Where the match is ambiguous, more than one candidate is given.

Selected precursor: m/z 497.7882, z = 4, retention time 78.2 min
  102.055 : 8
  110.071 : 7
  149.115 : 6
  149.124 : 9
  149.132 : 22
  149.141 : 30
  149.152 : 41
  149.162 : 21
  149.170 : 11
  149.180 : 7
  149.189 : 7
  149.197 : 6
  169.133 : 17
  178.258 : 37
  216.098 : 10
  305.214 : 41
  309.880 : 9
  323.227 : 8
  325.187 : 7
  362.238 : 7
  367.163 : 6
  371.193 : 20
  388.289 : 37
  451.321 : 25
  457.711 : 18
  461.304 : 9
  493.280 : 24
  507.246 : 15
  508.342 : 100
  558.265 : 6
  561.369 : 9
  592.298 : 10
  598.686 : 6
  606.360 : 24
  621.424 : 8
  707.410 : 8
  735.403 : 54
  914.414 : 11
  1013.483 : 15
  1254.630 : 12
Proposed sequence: SQEGRPMQVIGALIGK[TMTpro] (0.99)
Chemical formula: C80[13C]7H151N23[15N]2O25S
Precursor error: +1.4 ppm
Intensity explained: 42%
Cleavages seen: 9 of 15
From protein: COP9 signalosome complex subunit 6 (Cops6, O88545)
Position in protein: 57-72
Species: Mus musculus
Observed mass: 1987.124 Da
Residues the ladder does not order: S1-Q2, E3-R5, P6-Q8, I10-G11
Fragment matches:
  102.055 : 8 immonium E
  110.071 : 7 none
  149.115 : 6 none
  149.124 : 9 none
  149.132 : 22 none
  149.141 : 30 none
  149.152 : 41 none
  149.162 : 21 none
  149.170 : 11 none
  149.180 : 7 none
  149.189 : 7 none
  149.197 : 6 none
  169.133 : 17 none
  178.258 : 37 none
  216.098 : 10 b(2)
  305.214 : 41 cleaved tag
  309.880 : 9 none
  323.227 : 8 none
  325.187 : 7 none
  362.238 : 7 none
  367.163 : 6 none
  371.193 : 20 none
  388.289 : 37 none
  451.321 : 25 y(1)
  457.711 : 18 b(8)^2
  461.304 : 9 none
  493.280 : 24 p-H2O^4
  507.246 : 15 b(9)^2
  508.342 : 100 y(2)
  558.265 : 6 b(5)
  561.369 : 9 none
  592.298 : 10 b(11)^2
  598.686 : 6 none
  606.360 : 24 none
  621.424 : 8 y(3)
  707.410 : 8 none
  735.403 : 54 none
  914.414 : 11 b(8)
  1013.483 : 15 b(9)
  1254.630 : 12 b(12)

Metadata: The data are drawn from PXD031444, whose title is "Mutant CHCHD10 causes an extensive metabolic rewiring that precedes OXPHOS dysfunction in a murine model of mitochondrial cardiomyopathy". Organism(s): Mus musculus. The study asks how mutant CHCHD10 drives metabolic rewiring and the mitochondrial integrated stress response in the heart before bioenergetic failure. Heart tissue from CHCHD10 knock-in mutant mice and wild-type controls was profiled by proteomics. The sample: material: heart. Digestion was done with trypsin. Spectra were recorded on Orbitrap Fusion Lumos using HCD fragmentation.